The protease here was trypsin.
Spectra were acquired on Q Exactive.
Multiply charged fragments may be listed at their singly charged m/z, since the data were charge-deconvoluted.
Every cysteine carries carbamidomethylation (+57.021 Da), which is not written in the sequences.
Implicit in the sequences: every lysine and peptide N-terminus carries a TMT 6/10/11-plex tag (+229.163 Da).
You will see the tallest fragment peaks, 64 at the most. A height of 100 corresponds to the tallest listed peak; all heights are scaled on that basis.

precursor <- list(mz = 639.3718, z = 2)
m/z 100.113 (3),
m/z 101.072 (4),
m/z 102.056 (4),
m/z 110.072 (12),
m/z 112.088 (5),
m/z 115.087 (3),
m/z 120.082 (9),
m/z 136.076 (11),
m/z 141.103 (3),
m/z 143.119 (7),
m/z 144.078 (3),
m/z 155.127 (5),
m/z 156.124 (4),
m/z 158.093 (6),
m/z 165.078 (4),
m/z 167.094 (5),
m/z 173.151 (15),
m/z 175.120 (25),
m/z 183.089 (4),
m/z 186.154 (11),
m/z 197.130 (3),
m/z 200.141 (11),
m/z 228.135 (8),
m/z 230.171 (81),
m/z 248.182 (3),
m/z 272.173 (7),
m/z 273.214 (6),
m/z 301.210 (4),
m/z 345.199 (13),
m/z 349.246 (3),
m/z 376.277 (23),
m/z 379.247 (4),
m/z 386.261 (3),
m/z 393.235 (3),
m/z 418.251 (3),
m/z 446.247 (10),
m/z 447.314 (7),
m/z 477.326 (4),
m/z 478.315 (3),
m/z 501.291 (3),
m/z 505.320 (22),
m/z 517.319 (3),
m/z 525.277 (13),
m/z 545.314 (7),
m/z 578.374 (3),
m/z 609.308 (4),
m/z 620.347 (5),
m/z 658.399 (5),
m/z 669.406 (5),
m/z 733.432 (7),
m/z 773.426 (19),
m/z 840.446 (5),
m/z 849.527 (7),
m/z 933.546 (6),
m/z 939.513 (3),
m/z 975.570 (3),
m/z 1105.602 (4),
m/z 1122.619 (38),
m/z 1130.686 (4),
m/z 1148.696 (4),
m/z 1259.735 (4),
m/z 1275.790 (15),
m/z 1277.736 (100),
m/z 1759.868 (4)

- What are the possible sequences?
  DTVLDKE
P(correct): 0.99
Next best: n/a

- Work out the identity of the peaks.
  505.320 (y2); 620.347 (y3); 733.432 (y4); 933.546 (y6); 345.199 (b1); 446.247 (b2); 545.314 (b3); 658.399 (b4); 773.426 (b5); 1130.686 (b6); 418.251 (a2); 517.319 (a3); 1277.736 (prec); 102.056 (E immonium); 230.171 (intact tag)

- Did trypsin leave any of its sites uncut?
  1, located after K6.